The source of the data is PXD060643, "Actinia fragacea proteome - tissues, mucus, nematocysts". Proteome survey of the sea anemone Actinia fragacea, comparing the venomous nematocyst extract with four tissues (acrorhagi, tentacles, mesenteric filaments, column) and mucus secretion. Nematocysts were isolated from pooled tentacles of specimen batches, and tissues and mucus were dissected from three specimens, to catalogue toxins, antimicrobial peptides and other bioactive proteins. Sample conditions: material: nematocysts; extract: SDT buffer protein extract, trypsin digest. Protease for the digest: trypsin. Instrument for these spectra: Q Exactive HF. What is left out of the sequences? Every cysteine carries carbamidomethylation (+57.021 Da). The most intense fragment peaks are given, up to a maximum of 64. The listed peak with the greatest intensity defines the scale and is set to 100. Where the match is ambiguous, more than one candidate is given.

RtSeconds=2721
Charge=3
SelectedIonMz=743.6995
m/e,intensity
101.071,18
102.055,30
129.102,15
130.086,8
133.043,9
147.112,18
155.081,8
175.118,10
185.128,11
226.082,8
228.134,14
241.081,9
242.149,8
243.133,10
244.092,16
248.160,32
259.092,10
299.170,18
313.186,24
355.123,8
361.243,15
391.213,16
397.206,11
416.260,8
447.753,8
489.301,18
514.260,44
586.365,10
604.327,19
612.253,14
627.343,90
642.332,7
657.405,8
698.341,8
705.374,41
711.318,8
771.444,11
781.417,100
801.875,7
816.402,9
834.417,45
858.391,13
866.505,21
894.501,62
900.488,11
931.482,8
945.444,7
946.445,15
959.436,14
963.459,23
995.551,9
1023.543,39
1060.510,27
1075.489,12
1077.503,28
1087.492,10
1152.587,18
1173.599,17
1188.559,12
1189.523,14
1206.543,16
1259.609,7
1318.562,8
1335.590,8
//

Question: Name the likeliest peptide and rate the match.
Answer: IREDLPGLEENEETDQITK (99%)

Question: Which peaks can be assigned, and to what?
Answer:
  101.07 imm(Q)
  102.06 imm(E)
  129.10 y1-H2O
  130.09 y1-NH3
  147.11 y1
  155.08 PG internal
  226.08 EN-H2O internal
  241.08 EE-H2O internal
  242.15 QI internal
  243.13 LE internal
  244.09 EN internal
  248.16 y2
  259.09 EE internal
  361.24 y3
  391.21 b7++
  397.21 PGLE internal
  447.75 b8++
  489.30 y4
  514.26 b4
  604.33 y5
  627.34 b5
  698.34 b12++
  705.37 y6
  781.42 b7
  801.88 y14++
  816.40 y7-H2O
  834.42 y7
  866.51 a8
  894.50 b8
  945.44 y8-H2O
  963.46 y8
  995.55 a9
  1023.54 b9
  1077.50 y9
  1152.59 b10
  1189.52 y10-NH3
  1206.54 y10
  1318.56 y11-NH3
  1335.59 y11
Probably co-isolated: INALEDELQNEAK/2 at m/z 743.87, with b2 228.13, b3 299.17, y8 946.45, y9 1075.49, y11 1259.61